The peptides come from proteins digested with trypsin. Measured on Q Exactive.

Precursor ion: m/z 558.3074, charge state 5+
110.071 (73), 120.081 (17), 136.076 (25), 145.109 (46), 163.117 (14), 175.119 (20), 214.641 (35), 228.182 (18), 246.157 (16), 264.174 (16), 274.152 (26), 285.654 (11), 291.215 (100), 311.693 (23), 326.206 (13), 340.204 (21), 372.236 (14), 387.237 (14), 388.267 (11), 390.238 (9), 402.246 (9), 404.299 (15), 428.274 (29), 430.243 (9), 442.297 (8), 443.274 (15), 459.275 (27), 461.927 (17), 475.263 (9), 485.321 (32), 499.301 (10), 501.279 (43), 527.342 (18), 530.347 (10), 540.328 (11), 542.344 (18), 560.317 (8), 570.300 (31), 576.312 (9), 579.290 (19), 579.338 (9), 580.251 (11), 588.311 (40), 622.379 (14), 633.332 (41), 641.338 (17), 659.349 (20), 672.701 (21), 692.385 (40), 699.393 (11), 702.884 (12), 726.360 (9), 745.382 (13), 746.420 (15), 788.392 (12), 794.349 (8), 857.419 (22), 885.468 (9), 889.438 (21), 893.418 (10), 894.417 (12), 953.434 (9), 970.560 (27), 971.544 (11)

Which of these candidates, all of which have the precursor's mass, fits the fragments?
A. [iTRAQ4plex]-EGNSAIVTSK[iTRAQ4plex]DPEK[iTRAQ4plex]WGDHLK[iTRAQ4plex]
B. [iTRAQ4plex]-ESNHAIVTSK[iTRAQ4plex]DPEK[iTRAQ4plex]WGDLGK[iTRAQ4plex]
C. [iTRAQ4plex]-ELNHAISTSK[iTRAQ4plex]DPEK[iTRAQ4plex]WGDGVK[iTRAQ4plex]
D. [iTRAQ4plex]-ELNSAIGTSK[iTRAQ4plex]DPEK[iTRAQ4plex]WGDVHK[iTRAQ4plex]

Pick D, [iTRAQ4plex]-ELNSAIGTSK[iTRAQ4plex]DPEK[iTRAQ4plex]WGDVHK[iTRAQ4plex]. Matched b and y ions per candidate: 5 for A, 2 for B, 4 for C and 17 for D.

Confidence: 0.99
Peak assignments: 291.22 is y1 +K[iTRAQ4plex]; 428.27 is y2 +H; 214.64 is y2²⁺; 527.34 is y3 +V; 264.17 is y3²⁺; 699.39 is y5 +GD; 885.47 is y6 +W; 579.34 is y7²⁺ +K[iTRAQ4plex]; 692.39 is y9²⁺ +PE; 461.93 is y9³⁺; 672.70 is y14³⁺; 274.15 is b1 +[iTRAQ4plex]-E; 387.24 is b2 +L; 501.28 is b3 +N; 588.31 is b4 +S; 659.35 is b5 +A; 702.88 is b11²⁺; 570.30 is b4-H2O; 641.34 is b5-H2O; 246.16 is a1; 560.32 is a4; 402.25 is int. EK[iTRAQ4plex]; 475.26 is int. SK[iTRAQ4plex]D; 499.30 is int. PEK[iTRAQ4plex]; 576.31 is int. TSK[iTRAQ4plex]D; 110.07 is immonium H; 145.11 is whole tag